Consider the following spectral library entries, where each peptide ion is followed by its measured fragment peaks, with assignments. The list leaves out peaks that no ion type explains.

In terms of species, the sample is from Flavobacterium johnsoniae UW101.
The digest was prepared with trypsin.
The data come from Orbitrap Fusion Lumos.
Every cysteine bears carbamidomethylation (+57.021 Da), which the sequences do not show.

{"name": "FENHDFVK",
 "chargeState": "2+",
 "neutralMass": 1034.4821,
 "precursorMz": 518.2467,
 "mz_array": [120.080, 147.112, 249.122, 759.375, 643.244, 130.085, 790.311, 129.102, 277.117, 393.248, 508.275, 888.417, 645.333, 514.203, 367.135, 762.317, 380.192, 435.707, 246.180, 252.108, 444.712, 499.227, 626.220, 253.092, 496.177, 773.287, 110.071, 870.404, 625.235, 742.353, 400.160, 371.678, 263.102, 872.355, 102.054, 363.165, 509.735],
 "intensity_array": [999, 570, 500, 437, 394, 388, 330, 317, 228, 181, 180, 166, 162, 143, 140, 140, 130, 129, 105, 94, 77, 75, 73, 70, 65, 65, 64, 63, 63, 52, 51, 40, 40, 40, 38, 38, 36],
 "assignment": ["immonium F", "y1", "a2", "y6", "b5", "y1-NH3", "b6", "y1-H2O", "b2", "y3", "y4", "y7", "y5", "int(NHDF)", "int(NHD)", "a6", "y6++", "y7-H2O++", "y2", "int(NH)", "y7++", "int(HDFV)", "b5-NH3", "int(HD)", "int(ENHD)", "b6-NH3", "immonium H", "y7-H2O", "b5-H2O", "y6-NH3", "int(HDF)", "y6-NH3++", "int(DF)", "b7-NH3", "immonium E", "a3", "precursor-NH3++"]}
Chance of being right: 99%